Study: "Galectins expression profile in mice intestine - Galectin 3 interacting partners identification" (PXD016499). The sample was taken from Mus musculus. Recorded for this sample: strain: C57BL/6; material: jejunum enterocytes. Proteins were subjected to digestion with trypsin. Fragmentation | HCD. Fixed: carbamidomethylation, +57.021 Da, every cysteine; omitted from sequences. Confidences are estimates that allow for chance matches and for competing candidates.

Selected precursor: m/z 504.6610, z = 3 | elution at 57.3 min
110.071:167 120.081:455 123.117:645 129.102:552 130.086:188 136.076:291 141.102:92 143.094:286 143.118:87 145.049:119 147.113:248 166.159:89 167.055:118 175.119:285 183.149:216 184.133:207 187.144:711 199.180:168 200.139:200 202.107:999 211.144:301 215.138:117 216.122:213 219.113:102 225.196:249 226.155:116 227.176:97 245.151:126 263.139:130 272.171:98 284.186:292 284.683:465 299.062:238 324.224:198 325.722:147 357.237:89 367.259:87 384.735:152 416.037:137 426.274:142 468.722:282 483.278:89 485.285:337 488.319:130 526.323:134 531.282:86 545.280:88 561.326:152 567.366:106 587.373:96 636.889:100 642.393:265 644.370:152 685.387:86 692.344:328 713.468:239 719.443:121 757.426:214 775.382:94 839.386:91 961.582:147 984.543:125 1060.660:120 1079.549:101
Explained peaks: 175.119 y1 +R, 488.319 y4 +SLL, 713.468 y6 +PK, 357.237 y6++, 961.582 y8 +FT, 1060.660 y9 +V, 587.373 y10++ +I, 226.155 b2 +KP, 120.081 imm F
Peptide matches: {"KPLIVFTPKSLLR": "fairly high"}
Chemical formula: C73H126N18O16
Calculated mass: 1510.9599 Da
Explained intensity: 13%
Bond coverage: 7 of 12
Neutral mass: 1510.961 Da
Stretches of unproven order: K1-P2, F6-T7, P8-K9, S10-L12